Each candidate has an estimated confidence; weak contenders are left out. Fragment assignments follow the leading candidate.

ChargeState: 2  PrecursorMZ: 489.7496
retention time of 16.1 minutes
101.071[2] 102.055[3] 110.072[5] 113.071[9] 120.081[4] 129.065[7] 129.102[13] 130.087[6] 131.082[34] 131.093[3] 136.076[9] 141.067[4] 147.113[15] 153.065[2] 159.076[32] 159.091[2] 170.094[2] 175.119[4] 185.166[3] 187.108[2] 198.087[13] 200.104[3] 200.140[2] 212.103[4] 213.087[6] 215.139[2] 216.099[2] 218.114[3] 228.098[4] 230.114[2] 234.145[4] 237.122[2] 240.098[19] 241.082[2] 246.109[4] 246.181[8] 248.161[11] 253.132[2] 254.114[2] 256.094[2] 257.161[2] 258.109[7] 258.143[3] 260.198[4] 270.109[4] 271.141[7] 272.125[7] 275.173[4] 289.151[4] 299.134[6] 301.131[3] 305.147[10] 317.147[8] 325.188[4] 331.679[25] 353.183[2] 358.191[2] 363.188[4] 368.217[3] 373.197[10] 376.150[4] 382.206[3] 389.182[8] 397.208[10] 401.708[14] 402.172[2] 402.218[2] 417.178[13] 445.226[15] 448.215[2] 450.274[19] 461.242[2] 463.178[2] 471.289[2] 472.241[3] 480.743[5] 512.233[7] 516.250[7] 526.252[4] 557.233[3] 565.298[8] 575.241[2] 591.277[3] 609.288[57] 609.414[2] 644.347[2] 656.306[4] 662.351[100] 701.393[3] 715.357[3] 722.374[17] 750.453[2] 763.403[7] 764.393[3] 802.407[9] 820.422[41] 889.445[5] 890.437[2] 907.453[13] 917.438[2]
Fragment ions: 147.113 is y_1; 246.181 is y_2; 450.274 is y_4; 565.298 is y_5; 662.351 is y_6; 331.679 is y_6(2+); 763.403 is y_7; 382.206 is y_7(2+); 820.422 is y_8; 907.453 is y_9; 159.076 is b_2; 216.099 is b_3; 317.147 is b_4; 129.102 is y_1-H2O; 130.087 is y_1-NH3; 644.347 is y_6-H2O; 373.197 is y_7-H2O(2+); 802.407 is y_8-H2O; 401.708 is y_8-H2O(2+); 889.445 is y_9-H2O; 445.226 is y_9-H2O(2+); 141.067 is b_2-H2O; 198.087 is b_3-H2O; 299.134 is b_4-H2O; 131.082 is a_2; 289.151 is a_4; 480.743 is prec-H2O(2+); 213.087 is internal-PD; 228.098 is internal-SGT-H2O; 246.109 is internal-SGT; 270.109 is internal-PDG; 417.178 is internal-PDGF; 120.081 is imm F
Top hit: ASGTPDGFVK
Reliability: 99%
Could also be: n/a
PTMs: none; Elemental formula: C43H67N11O15; Calculated mass: 977.4818 Da; Error: +2.9 ppm; Share of listed intensity explained: 58%; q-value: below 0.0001; Protein: Dihydrolipoyl dehydrogenase (Celly_0193, F0RGK3); Taxon: Cellulophaga lytica; Neutral mass: 977.485 Da; Order taken from the database: G7-F8
Likely interfering peptide: EQLPDYSK, charge 2, m/z 490.24; its peaks: 234.145 is y_2; 258.109 is b_2; 397.208 is y_3; 512.233 is y_4; 609.288 is y_5; 722.374 is y_6

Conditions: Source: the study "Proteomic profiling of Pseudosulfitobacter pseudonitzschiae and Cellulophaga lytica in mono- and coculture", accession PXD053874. Species in the dataset: Cellulophaga lytica and Pseudosulfitobacter pseudonitzschiae. Conditions of this sample: material: cells from agar colonies; medium: RMAR agar (1.2% agar). Proteins were digested with trypsin. The peptide ions were fragmented by HCD; the mass spectrometer was Orbitrap Exploris 480.